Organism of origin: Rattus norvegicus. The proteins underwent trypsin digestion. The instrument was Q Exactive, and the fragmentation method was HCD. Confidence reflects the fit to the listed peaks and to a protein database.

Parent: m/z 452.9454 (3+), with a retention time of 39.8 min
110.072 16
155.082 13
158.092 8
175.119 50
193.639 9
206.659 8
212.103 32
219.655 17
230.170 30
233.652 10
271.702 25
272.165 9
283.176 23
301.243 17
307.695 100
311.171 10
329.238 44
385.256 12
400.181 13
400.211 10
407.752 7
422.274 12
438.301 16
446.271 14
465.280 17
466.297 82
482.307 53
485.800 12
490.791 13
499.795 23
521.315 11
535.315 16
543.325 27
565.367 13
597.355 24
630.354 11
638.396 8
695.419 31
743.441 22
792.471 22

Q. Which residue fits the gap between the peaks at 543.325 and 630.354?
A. The residue matching the gap of 87.029 is serine (S), residue mass 87.032.

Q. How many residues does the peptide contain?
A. It contains 10 residues.

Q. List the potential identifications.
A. [TMT6plex]-RIDISPSALR 99%

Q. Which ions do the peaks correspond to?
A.
m/z 175.119: y1
m/z 446.271: y4
m/z 543.325: y5
m/z 272.165: y5(2+)
m/z 630.354: y6
m/z 743.441: y7
m/z 193.639: b1(2+)
m/z 307.695: b3(2+)
m/z 407.752: b5(2+)
m/z 499.795: b7(2+)
m/z 535.315: b8(2+)
m/z 158.092: y1-NH3
m/z 597.355: b3-NH3
m/z 490.791: b7-H2O(2+)
m/z 230.170: tag ion

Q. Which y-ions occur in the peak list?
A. y1, y4, y5, y6 and y7.

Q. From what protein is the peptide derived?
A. Mitochondrial fission regulator 2 (Bclaf1, A0A0G2K1G0), residues 659 to 668.